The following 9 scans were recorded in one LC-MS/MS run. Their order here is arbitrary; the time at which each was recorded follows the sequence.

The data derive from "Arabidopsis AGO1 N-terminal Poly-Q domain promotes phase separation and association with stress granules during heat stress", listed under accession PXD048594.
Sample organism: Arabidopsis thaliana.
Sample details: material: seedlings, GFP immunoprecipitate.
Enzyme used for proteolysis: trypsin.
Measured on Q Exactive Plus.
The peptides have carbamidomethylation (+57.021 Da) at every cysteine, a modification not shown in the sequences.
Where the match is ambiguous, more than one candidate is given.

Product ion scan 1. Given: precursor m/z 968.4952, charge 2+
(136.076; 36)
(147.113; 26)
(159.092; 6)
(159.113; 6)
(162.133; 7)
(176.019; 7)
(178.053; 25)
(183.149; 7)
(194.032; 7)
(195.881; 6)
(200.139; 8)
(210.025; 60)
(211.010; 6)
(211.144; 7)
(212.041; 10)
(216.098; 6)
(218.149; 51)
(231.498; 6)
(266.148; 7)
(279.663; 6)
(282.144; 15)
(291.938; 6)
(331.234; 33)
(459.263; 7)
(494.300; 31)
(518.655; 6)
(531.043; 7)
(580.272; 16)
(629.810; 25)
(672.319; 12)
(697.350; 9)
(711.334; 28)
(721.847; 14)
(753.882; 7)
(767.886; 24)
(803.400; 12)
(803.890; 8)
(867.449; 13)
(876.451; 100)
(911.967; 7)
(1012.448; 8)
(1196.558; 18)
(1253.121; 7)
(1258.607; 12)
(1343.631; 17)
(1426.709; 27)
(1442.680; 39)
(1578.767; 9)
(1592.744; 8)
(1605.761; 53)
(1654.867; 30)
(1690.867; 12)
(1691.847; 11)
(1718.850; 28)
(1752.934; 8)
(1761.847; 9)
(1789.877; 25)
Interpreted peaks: 876.451 -> y16++, 1605.761 -> b15, 218.149 -> y2, 1442.680 -> b14, 136.076 -> immonium Y, 331.234 -> y3, 494.300 -> y4, 1654.867 -> y15, 1718.850 -> b16, 711.334 -> b8, 147.113 -> y1, 1789.877 -> b17, 1196.558 -> b12, 1343.631 -> b13, 282.144 -> b3, 721.847 -> b14++, 867.449 -> y16-H2O++, 672.319 -> b13++, 200.139 -> y2-H2O, 911.967 -> y17++, 266.148 -> internal-APP
Top hit: (+42.01)-AAPPASSSAREEFVYLAK (0.99)
RT: 109.3 min

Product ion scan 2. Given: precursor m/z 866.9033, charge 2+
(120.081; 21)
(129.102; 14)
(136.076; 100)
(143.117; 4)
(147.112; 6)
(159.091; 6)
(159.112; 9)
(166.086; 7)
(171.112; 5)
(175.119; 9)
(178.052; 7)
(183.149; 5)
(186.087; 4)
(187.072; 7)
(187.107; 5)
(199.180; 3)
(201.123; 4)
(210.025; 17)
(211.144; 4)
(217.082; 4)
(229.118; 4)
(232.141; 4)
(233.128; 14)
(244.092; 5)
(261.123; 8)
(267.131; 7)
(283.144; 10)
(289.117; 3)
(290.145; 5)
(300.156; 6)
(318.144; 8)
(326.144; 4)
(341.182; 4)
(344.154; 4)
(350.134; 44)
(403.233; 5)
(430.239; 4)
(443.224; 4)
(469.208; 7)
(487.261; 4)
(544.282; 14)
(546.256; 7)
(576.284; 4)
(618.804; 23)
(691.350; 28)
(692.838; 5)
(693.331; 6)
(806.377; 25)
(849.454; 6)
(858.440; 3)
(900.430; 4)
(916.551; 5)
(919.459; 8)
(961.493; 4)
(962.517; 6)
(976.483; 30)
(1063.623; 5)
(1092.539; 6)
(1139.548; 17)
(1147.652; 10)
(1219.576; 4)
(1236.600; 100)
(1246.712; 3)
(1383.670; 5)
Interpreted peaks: 1236.600 -> y12, 136.076 -> immonium Y, 350.134 -> b3, 976.483 -> y10, 691.350 -> y7, 806.377 -> y8, 618.804 -> y12++, 120.081 -> immonium F, 1139.548 -> y11, 544.282 -> y6, 233.128 -> internal-PY-CO, 175.119 -> y1, 919.459 -> y9, 318.144 -> internal-PYG, 261.123 -> internal-PY, 546.256 -> internal-PYGID, 187.072 -> b2, 171.112 -> internal-GI, 1383.670 -> y13, 143.117 -> internal-GI-CO, 201.123 -> internal-ID-CO, 487.261 -> y5, 229.118 -> internal-ID, 232.141 -> y2, 430.239 -> y4, 1219.576 -> y12-NH3
Top hit: ADYFPYGIDFGGPTGR (0.99)
RT: 132.2 min

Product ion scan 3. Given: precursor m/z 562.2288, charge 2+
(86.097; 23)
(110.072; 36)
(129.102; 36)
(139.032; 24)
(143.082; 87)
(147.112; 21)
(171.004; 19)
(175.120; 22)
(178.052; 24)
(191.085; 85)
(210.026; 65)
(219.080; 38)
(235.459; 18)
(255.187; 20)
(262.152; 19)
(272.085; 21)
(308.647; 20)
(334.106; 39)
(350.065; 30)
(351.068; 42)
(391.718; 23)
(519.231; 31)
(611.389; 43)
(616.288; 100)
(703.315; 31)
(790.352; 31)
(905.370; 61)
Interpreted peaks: 616.288 -> y5, 191.085 -> a2, 905.370 -> y8, 334.106 -> b3, 219.080 -> b2, 519.231 -> y4, 703.315 -> y6, 790.352 -> y7, 175.120 -> y1, 308.647 -> y5++, 262.152 -> y2
Top hit: SMDSSPPCSR (0.99)
RT: 31.6 min

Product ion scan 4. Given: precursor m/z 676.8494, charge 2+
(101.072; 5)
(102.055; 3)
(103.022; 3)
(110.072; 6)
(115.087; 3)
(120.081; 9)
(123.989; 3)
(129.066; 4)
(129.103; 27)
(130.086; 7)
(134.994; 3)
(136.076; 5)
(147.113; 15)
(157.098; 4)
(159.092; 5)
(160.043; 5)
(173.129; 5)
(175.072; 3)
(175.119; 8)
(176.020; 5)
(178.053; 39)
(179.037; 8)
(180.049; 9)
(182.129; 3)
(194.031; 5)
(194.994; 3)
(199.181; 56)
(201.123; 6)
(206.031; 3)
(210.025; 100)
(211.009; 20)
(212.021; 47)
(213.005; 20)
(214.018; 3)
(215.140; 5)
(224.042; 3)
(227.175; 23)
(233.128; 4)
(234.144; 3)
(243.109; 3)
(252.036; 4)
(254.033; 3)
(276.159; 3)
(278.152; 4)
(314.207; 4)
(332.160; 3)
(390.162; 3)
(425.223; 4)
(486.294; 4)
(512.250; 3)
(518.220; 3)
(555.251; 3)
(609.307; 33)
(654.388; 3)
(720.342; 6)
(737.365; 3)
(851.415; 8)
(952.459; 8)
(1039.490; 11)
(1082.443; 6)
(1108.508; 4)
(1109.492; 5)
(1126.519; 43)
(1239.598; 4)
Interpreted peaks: 199.181 -> a2, 1126.519 -> y10, 609.307 -> y5, 129.103 -> y1-H2O, 227.175 -> b2, 147.113 -> y1, 1039.490 -> y9, 120.081 -> immonium F, 851.415 -> y7, 952.459 -> y8, 130.086 -> y1-NH3, 720.342 -> y6-NH3, 1109.492 -> y10-NH3, 101.072 -> immonium Q, 1239.598 -> y11, 314.207 -> b3, 1108.508 -> y10-H2O, 278.152 -> y2, 425.223 -> y3, 332.160 -> internal-PSF, 737.365 -> y6, 390.162 -> internal-SSTN, 512.250 -> y4, 555.251 -> y10-NH3++
Top hit: LLSSTNQPSFMK (0.99)
RT: 83.2 min

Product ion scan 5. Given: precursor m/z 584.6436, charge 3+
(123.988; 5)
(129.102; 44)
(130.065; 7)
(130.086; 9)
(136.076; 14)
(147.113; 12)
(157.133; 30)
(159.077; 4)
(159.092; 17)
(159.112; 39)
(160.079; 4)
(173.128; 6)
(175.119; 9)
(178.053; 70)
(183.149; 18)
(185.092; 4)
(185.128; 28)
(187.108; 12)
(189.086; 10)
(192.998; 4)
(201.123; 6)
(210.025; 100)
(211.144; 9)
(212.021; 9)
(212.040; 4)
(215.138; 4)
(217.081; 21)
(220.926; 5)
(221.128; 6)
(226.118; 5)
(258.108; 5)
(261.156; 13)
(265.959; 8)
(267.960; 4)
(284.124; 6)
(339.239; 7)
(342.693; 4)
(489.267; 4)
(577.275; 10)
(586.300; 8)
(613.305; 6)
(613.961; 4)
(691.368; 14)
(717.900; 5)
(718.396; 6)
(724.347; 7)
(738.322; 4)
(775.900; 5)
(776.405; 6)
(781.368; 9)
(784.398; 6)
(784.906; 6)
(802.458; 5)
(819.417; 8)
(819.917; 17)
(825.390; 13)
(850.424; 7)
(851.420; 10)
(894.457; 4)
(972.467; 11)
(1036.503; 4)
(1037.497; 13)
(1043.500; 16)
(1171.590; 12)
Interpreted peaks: 129.102 -> y1-H2O, 157.133 -> a2, 185.128 -> b2, 819.917 -> y15++, 1043.500 -> y9, 691.368 -> y12++, 261.156 -> y2, 825.390 -> y7, 1171.590 -> y10, 147.113 -> y1, 972.467 -> y8, 577.275 -> y5, 130.086 -> y1-NH3, 586.300 -> y10++, 724.347 -> y6, 339.239 -> internal-PIK, 284.124 -> internal-ADP, 784.906 -> y14++ iso1, 784.398 -> y14++, 258.108 -> internal-AAD
Top hit: LAADPIKAFTFGCVNK (0.99)
RT: 122.0 min

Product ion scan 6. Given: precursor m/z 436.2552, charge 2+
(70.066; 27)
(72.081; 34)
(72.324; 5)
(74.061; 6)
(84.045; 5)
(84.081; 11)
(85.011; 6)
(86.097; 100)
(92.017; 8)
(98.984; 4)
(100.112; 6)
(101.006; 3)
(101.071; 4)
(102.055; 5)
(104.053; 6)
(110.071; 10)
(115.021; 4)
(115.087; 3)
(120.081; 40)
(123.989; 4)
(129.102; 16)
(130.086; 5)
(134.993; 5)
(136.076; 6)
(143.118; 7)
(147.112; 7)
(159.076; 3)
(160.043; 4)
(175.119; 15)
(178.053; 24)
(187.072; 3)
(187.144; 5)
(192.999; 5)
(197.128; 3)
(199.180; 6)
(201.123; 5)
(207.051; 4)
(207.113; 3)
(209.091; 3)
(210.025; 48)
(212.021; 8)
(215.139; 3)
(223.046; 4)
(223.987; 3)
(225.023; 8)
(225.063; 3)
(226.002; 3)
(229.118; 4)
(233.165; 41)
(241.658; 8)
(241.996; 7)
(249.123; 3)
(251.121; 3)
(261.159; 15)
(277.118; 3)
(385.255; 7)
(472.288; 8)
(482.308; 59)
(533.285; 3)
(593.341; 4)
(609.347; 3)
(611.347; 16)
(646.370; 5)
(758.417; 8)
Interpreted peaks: 86.097 -> immonium L/I, 482.308 -> y4, 233.165 -> a2, 120.081 -> immonium F, 70.066 -> immonium P, 611.347 -> y5, 261.159 -> b2, 175.119 -> y1, 758.417 -> y6, 241.658 -> y4++, 385.255 -> y3, 102.055 -> immonium E, 84.045 -> immonium E-H2O, 593.341 -> y5-H2O, 277.118 -> internal-FE, 249.123 -> internal-FE-CO
Top hit: LFEPPLR (0.99)
RT: 84.5 min

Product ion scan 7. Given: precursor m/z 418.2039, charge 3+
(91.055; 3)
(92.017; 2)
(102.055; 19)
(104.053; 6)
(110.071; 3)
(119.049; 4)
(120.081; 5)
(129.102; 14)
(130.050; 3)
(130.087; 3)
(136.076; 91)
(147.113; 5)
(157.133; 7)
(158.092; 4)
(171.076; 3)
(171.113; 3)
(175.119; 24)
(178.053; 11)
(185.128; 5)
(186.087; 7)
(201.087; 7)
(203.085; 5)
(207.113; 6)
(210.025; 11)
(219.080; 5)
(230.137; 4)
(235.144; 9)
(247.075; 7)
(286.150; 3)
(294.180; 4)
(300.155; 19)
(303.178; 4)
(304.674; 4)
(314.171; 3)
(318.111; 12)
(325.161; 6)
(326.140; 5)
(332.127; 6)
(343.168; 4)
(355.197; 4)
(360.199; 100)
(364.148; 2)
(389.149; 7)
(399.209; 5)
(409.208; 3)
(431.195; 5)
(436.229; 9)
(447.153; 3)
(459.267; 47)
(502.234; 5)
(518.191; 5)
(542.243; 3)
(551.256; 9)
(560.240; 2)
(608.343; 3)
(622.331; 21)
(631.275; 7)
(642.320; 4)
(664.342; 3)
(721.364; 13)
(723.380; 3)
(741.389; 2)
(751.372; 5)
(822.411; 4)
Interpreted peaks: 360.199 -> y3, 136.076 -> immonium Y, 459.267 -> y4, 175.119 -> y1, 622.331 -> y5, 300.155 -> b3, 102.055 -> immonium E, 318.111 -> internal-ADM, 389.149 -> internal-ADMA, 186.087 -> internal-GQ, 247.075 -> internal-DM, 157.133 -> a2, 631.275 -> b6, 201.087 -> internal-AE, 104.053 -> immonium M, 332.127 -> internal-MAE, 185.128 -> b2, 502.234 -> b5, 219.080 -> internal-DM-CO, 751.372 -> y6, 203.085 -> internal-MA, 431.195 -> b4, 822.411 -> y7, 303.178 -> y2, 158.092 -> y1-NH3, 343.168 -> y3-NH3, 230.137 -> y4++, 286.150 -> y2-NH3, 447.153 -> internal-DMAE, 364.148 -> internal-AEY
Top hit: LADMAEYVGQR (0.99)
RT: 85.9 min

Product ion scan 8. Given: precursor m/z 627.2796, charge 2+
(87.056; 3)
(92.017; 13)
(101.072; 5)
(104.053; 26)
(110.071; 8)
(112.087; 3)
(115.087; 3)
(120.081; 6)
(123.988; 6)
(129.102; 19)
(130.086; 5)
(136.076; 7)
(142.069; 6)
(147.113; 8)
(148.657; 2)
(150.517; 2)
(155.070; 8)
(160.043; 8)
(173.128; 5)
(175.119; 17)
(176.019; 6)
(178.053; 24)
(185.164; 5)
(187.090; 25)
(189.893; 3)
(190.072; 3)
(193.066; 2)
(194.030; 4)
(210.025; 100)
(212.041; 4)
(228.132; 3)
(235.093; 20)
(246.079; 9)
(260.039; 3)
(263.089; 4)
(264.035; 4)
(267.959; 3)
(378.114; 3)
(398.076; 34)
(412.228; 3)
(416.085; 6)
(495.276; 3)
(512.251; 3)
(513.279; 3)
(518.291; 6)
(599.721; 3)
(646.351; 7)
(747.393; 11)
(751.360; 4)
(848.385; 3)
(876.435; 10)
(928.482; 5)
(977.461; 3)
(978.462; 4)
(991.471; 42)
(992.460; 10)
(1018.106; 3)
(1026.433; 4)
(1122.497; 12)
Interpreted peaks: 991.471 -> y8, 104.053 -> immonium M, 235.093 -> a2, 175.119 -> y1, 1122.497 -> y9, 747.393 -> y6, 876.435 -> y7, 646.351 -> y5, 518.291 -> y4, 101.072 -> immonium Q, 263.089 -> b2, 378.114 -> b3, 112.087 -> immonium R-NH3
Top hit: MMDETQETLR (0.99)
RT: 61.9 min

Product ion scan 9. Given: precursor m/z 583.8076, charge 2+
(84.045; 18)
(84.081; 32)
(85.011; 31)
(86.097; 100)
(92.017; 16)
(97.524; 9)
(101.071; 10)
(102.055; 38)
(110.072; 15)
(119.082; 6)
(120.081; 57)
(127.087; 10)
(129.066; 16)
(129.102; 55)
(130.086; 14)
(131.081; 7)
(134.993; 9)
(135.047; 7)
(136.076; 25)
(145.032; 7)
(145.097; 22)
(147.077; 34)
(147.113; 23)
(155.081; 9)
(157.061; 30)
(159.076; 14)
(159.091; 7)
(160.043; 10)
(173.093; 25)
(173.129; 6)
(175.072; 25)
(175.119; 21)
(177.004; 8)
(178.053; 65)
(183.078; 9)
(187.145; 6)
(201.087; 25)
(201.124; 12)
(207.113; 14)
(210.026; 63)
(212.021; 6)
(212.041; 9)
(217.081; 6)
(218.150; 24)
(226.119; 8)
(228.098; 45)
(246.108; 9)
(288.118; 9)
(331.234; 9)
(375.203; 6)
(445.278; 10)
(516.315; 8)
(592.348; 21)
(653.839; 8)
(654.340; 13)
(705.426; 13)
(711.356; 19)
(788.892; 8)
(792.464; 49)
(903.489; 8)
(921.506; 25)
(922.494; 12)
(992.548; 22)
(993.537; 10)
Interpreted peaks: 86.097 -> immonium L/I, 120.081 -> immonium F, 129.102 -> y1-H2O, 792.464 -> y7, 228.098 -> b3-H2O, 102.055 -> immonium E, 147.077 -> a2, 84.081 -> immonium K-NH3, 157.061 -> b2-H2O, 201.087 -> internal-AE, 921.506 -> y8, 175.072 -> b2, 173.093 -> internal-AE-CO, 218.150 -> y2, 147.113 -> y1, 992.548 -> y9, 592.348 -> y5, 84.045 -> immonium E-H2O, 159.076 -> internal-SA, 130.086 -> y1-NH3, 705.426 -> y6, 201.124 -> y2-NH3, 445.278 -> y4, 246.108 -> b3, 288.118 -> internal-SAE, 183.078 -> internal-AE-H2O, 331.234 -> y3, 903.489 -> y8-H2O, 131.081 -> internal-SA-CO, 375.203 -> internal-LFN, 217.081 -> internal-ES
Top hit: SSAESLFNLAK (0.99)
RT: 104.4 min